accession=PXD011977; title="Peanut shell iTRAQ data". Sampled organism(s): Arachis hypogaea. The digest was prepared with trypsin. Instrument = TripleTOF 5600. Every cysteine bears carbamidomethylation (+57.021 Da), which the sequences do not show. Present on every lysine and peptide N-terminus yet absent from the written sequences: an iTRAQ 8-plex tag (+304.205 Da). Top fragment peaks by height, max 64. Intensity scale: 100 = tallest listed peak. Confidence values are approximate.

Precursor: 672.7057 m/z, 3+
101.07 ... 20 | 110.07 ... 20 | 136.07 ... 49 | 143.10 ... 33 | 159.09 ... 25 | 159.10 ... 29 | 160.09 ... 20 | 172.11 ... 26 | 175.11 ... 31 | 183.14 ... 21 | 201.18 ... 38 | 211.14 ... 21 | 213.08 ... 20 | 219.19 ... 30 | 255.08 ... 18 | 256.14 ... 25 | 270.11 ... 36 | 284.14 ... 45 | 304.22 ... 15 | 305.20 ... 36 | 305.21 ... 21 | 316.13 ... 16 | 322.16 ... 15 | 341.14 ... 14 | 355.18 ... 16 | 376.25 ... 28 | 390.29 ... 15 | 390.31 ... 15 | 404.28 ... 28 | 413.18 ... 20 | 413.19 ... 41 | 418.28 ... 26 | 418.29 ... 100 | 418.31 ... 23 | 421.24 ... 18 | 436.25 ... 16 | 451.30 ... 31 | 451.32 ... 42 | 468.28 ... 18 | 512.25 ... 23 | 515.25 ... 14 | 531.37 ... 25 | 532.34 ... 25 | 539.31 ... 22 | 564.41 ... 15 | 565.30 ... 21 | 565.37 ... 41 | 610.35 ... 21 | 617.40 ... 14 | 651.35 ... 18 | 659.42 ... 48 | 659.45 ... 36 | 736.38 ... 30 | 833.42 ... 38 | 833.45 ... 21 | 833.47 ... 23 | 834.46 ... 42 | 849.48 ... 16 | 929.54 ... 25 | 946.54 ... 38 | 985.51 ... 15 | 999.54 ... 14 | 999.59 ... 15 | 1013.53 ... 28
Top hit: ILQPDGAAIPWEVFR [0.90]
Chemical formula: C88[13C]7H146N23[15N]O24
Error: -9.6 ppm
Matched intensity: 16%
Cleavages seen: 6 of 14
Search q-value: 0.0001
Neutral mass: 2015.095 Da
Order not shown by the fragments: P4-A7, A8-I9, W11-R15
Peaks accounted for:
101.07,imm(Q)
418.29,b1
531.37,b2
659.45,b3
736.38,y5
833.42,y6
999.54,y8-H2O
999.59,b7